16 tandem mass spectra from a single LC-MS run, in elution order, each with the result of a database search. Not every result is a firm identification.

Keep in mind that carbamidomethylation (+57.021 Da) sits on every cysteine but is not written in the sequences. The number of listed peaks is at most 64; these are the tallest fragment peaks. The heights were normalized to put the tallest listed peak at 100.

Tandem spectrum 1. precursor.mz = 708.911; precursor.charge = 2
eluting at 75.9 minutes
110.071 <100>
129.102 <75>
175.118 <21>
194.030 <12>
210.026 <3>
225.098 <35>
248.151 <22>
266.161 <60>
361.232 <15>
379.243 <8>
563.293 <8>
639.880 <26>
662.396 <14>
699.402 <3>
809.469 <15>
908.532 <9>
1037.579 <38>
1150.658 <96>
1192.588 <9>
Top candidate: HKLEVFPVYKR picked at isotope +1 (99%)
Modified residues: none
Molecular formula: C68H106N18O15
Residues the ladder does not order: P7-K10
Peak assignments: 110.071 immonium H | 175.118 y1 | 248.151 b2-H2O | 266.161 b2 | 361.232 b3-H2O | 379.243 b3 | 639.880 y10(2+) | 662.396 y5 | 699.402 p-H2O(2+) | 809.469 y6 | 908.532 y7 | 1037.579 y8 | 1150.658 y9

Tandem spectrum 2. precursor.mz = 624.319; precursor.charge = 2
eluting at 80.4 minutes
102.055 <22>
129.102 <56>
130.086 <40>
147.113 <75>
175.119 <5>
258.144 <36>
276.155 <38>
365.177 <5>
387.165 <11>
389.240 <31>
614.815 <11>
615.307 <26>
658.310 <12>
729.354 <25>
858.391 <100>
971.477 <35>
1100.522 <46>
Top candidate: RDDASLAELEK picked at isotope +1 (99%)
Modified residues: none
Molecular formula: C51H87N15O21
Residues the ladder does not order: R1-D3, A4-L6
Peak assignments: 102.055 immonium E | 129.102 y1-H2O | 130.086 y1-NH3 | 147.113 y1 | 258.144 y2-H2O | 276.155 y2 | 365.177 b7(2+) | 387.165 b3 | 389.240 y3 | 614.815 p-H2O(2+) | 615.307 p-NH3(2+) | 658.310 b6 | 729.354 b7 | 858.391 b8 | 971.477 b9 | 1100.522 b10

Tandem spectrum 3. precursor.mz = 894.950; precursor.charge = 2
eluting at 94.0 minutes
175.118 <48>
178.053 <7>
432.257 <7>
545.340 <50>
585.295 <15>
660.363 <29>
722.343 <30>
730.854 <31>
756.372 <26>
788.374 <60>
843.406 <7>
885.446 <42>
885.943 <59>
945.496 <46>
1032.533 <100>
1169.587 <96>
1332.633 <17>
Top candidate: VLDQYHSGLDDIKER picked at isotope +1 (99%)
Modified residues: none
Molecular formula: C77H122N22O27
Residues the ladder does not order: V1-L2, G8-D10, K13-E14
Peak assignments: 175.118 y1 | 432.257 y3 | 545.340 y4 | 585.295 y10(2+) | 660.363 y5 | 722.343 y12-NH3(2+) | 730.854 y12(2+) | 756.372 b6 | 788.374 y13(2+) | 843.406 b7 | 885.446 p-H2O(2+) | 885.943 p-NH3(2+) | 945.496 y8 | 1032.533 y9 | 1169.587 y10 | 1332.633 y11

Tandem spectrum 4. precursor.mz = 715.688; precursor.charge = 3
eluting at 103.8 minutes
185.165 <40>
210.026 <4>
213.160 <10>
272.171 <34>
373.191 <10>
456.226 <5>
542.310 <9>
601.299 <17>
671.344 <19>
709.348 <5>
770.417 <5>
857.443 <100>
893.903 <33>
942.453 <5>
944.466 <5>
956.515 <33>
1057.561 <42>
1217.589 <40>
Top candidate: EEIRAVEDGSLDKDDNPLK picked at isotope +2 (60%)
Peak assignments: 601.299 y11(2+) | 709.348 p-NH3(3+) | 893.903 b16(2+) | 942.453 b8 | 944.466 y8 | 1057.561 y9

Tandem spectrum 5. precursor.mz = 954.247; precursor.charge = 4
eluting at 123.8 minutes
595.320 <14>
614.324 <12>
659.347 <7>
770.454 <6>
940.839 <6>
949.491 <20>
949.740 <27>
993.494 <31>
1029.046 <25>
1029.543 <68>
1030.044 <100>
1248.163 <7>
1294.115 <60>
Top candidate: RHTKPNPMAGVQGGIVEKEAPLHASNVAIFNGETNK picked at isotope +2 (55%)
Peak assignments: 595.320 b11(2+) | 659.347 b12(2+) | 949.491 p-NH3(4+) | 949.740 p-NH3(4+) isotope | 993.494 y9 | 1248.163 y24(2+)

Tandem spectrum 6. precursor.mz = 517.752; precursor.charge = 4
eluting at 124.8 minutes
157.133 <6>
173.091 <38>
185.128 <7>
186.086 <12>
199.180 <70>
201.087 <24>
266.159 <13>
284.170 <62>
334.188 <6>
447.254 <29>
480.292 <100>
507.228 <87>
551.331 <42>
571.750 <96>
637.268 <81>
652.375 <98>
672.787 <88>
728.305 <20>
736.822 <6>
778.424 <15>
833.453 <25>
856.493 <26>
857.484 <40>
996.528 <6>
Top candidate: AGQGCLDGHFAGMITAPVHK picked at isotope +1 (60%)
Peak assignments: 266.159 y2-H2O | 284.170 y2 | 334.188 internal-PVH | 480.292 y4 | 551.331 y5 | 652.375 y6

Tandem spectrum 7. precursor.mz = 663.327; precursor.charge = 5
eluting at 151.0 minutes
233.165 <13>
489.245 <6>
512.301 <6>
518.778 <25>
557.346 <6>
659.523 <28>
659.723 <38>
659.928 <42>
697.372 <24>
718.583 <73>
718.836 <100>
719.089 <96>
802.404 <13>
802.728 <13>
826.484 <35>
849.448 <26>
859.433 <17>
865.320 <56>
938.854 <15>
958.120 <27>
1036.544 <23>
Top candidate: QVVIPEGIHCCGFAGDKGFTTPELNAHSLR picked at isotope +2 (60%)
Peak assignments: 512.301 y4 | 518.778 y9(2+) | 659.523 p-NH3(5+) | 659.723 p-NH3(5+) isotope | 659.928 p-NH3(5+) 2nd isotope | 697.372 y6 | 1036.544 y9

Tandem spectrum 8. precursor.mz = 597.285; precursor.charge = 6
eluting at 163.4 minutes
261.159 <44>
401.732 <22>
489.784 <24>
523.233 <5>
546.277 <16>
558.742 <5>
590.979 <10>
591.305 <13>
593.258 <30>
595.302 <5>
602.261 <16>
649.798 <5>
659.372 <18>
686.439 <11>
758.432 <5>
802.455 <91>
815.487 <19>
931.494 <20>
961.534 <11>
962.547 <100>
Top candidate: YRDCLEHAASLYDGETHTLNDGSTLVLFHSR picked at isotope +1 (55%)
Peak assignments: 523.233 b8(2+) | 546.277 y4 | 558.742 b9(2+) | 593.258 b10-H2O(2+) | 602.261 b10(2+) | 649.798 b11-H2O(2+) | 659.372 y5 | 758.432 y6

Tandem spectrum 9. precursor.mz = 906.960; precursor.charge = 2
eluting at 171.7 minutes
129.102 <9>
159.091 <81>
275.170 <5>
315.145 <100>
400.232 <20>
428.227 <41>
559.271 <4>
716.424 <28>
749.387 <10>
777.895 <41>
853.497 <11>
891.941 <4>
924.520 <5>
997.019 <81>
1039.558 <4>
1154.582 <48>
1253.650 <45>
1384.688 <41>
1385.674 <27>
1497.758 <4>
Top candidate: GAWLMVDDAHGLGTLGAK picked at isotope +1 (99%)
Modified residues: none
Molecular formula: C80H126N22O24S
Residues the ladder does not order: G1-W3, G11-L15, G16-K18
Peak assignments: 129.102 y1-H2O | 159.091 immonium W | 275.170 y3 | 315.145 b3 | 400.232 a4 | 428.227 b4 | 559.271 b5 | 716.424 y8 | 749.387 y15(2+) | 853.497 y9 | 924.520 y10 | 1039.558 y11 | 1154.582 y12 | 1253.650 y13 | 1384.688 y14 | 1497.758 y15

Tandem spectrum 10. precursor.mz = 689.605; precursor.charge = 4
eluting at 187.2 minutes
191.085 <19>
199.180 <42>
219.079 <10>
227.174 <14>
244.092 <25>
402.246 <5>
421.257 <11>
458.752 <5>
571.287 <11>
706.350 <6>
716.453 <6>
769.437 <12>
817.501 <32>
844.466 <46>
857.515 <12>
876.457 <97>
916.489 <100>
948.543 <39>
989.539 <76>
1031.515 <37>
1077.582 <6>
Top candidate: AIVHPATGEILAECNTEMTTELLIK picked at isotope +1 (80%) / AIVHPATGEILAECN[Deamidated]TEMTTELLIK (5%)
The extra dalton could be deamidation or an isotope peak.
Peak assignments under the best match: 199.180 internal-IL-CO | 227.174 internal-IL | 421.257 b4 | 716.453 y6 | 817.501 y7 | 876.457 b9 | 948.543 y8 | 989.539 b10 | 1077.582 y9

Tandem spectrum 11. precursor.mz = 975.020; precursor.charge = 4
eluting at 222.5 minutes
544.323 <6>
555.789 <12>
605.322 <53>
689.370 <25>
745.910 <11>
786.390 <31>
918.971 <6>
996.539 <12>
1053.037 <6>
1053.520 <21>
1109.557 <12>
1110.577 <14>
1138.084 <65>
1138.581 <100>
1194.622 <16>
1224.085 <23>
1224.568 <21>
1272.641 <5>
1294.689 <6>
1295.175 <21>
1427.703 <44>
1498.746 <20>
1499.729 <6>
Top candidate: MRLQEQPINVVSILGIDYSIKAPEGQEETLAQAVR picked at isotope +1 (90%)
Modified residues: none
Molecular formula: C170H283N47O55S
Residues the ladder does not order: M1-Q6, P7-I8, S12-I13, D17-K21, P23-L30, A31-R35
Peak assignments: 544.323 y5 | 555.789 b9(2+) | 605.322 b10(2+) | 689.370 b12-H2O(2+) | 745.910 b13-H2O(2+) | 786.390 b6 | 996.539 b8 | 1053.037 y19(2+) | 1109.557 y20(2+) | 1110.577 b9 | 1138.084 y21(2+) | 1138.581 y21(2+) isotope | 1194.622 y22(2+) | 1294.689 y24(2+) | 1427.703 y13 | 1498.746 y14

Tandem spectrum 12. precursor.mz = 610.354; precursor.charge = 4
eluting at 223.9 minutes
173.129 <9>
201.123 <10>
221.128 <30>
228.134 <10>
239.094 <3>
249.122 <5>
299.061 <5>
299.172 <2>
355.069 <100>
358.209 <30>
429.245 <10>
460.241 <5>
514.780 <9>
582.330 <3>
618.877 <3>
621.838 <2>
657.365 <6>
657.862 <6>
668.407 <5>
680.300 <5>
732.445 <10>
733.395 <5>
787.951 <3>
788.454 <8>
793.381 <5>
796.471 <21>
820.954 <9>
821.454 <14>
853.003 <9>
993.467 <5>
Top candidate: TFSIANVIQQVQRPTLVLAPNK picked at isotope +1 (90%)
Modified residues: none
Molecular formula: C110H185N31O31
Residues the ladder does not order: T1-F2, S3-V7, Q12-L18, P20-K22
Peak assignments: 221.128 a2 | 249.122 b2 | 299.172 internal-IAN | 358.209 y3 | 429.245 y4 | 618.877 y11(2+) | 668.407 y12(2+) | 732.445 y13(2+) | 733.395 b7 | 787.951 y14-NH3(2+) | 788.454 y14-NH3(2+) isotope | 796.471 y14(2+) | 853.003 y15(2+)

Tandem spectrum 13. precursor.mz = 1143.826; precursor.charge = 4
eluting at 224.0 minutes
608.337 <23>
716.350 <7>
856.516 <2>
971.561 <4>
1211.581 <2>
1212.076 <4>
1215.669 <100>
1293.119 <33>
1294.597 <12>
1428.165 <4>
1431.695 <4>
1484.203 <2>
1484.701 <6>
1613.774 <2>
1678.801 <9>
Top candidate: FADKESHQVFIEPEGLNTHELYPN[Deamidated]GISTSLPFDVQLELVR picked at isotope +2 (55%)
Peak assignments: 608.337 y10(2+) | 716.350 b12(2+) | 856.516 y7 | 971.561 y8 | 1211.581 b21(2+) | 1212.076 b21(2+) isotope | 1215.669 y10 | 1293.119 b22(2+) | 1431.695 b12 | 1484.203 b26(2+) | 1484.701 b26(2+) isotope

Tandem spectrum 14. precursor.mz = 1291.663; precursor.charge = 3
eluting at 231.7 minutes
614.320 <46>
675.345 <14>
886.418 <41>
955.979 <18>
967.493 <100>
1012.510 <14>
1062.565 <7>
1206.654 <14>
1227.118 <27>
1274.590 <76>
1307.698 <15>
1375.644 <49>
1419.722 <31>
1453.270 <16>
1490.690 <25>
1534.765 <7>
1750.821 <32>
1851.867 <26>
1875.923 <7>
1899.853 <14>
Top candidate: VREDLGMVHLATGTAMIDLVTLDGPLGQPGGAAPGVEGR picked at isotope +2 (55%)
Peak assignments: 614.320 y6 | 955.979 b18(2+) | 967.493 y11 | 1012.510 b19(2+) | 1419.722 y16 | 1534.765 y17

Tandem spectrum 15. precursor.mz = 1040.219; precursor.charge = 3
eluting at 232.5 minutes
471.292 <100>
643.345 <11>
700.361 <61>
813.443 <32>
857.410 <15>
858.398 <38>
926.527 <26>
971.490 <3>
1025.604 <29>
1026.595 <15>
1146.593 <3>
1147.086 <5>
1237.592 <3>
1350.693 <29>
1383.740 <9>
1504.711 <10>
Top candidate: FTTSSTELDRVLGGGLVDGSVVLIGGDPGIGK picked at isotope +2 (90%)
Modified residues: none
Molecular formula: C136H226N36O47
Residues the ladder does not order: F1-V11, G13-V17, D18-V21, G26-D27, P28-K32
Peak assignments: 471.292 y5 | 643.345 y7 | 700.361 y8 | 813.443 y9 | 926.527 y10 | 1025.604 y11 | 1237.592 b11 | 1350.693 b12 | 1383.740 y15 | 1504.711 b15-NH3

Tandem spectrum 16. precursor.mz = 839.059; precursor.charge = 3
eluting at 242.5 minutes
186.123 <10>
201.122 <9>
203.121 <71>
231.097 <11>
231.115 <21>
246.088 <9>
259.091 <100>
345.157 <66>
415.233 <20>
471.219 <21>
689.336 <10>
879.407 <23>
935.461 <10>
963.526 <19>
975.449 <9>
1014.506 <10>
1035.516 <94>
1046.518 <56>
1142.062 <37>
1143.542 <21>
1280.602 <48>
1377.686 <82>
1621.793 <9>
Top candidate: EEYPGTTNPFPWMSEIMDLKK picked at isotope +2 (75%) / EEYPGTTN[Deamidated]PFPWMSEIMDLKK picked at isotope +1 (10%)
The extra dalton could be deamidation or an isotope peak.
Peak assignments under the best match: 231.097 a2 | 259.091 b2 | 471.219 internal-PGTTN | 689.336 y11(2+) | 963.526 y8 | 1046.518 y18(2+) | 1377.686 y11 | 1621.793 y13

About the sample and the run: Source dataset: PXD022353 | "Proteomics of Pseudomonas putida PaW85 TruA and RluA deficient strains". Derived from Pseudomonas putida KT2440. Sample details: strain: PaW85 (KT2440 isogenic); material: whole cells; genotype: wild type; medium: M9 glucose + casamino acids; time: mid-log phase. Proteolysis was carried out with trypsin. MS/MS acquired on LTQ Orbitrap XL.